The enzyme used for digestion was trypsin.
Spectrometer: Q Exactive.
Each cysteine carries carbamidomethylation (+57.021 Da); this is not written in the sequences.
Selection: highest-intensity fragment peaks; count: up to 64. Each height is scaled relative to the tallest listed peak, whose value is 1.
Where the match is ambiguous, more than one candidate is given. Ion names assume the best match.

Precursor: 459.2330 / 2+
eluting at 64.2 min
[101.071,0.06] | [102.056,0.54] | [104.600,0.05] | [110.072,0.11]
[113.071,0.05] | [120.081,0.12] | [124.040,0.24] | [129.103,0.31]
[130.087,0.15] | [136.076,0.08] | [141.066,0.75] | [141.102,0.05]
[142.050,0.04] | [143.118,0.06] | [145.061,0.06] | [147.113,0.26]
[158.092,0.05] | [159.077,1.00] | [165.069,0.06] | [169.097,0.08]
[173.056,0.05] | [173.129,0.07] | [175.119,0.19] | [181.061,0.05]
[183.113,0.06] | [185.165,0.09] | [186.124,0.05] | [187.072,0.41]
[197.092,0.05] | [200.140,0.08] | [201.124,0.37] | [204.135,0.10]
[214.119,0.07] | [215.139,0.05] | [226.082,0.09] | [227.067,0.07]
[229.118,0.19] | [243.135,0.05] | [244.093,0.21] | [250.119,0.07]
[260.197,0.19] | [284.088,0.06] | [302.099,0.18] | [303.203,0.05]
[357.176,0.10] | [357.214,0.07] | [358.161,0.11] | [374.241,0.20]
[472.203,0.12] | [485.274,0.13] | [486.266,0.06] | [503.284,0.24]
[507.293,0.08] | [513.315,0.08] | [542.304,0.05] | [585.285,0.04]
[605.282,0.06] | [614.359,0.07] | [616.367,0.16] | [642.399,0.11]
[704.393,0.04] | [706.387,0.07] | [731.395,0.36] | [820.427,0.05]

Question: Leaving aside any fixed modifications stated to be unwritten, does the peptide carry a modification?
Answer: No modifications to list.

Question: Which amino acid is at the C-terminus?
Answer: Residue: lysine (K).

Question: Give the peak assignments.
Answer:
  102.056 E immonium
  129.103 y1-H2O+
  130.087 y1-NH3+
  147.113 y1+
  159.077 a2+
  187.072 b2+
  260.197 y2+
  284.088 b3-H2O+
  302.099 b3+
  357.176 int(IEN)
  357.214 y3-NH3+
  358.161 int(EDI)
  374.241 y3+
  472.203 int(DIEN)
  485.274 y4-H2O+
  503.284 y4+
  616.367 y5+
  731.395 y6+

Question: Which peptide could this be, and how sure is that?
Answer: GEDIENLK (prob. 0.99)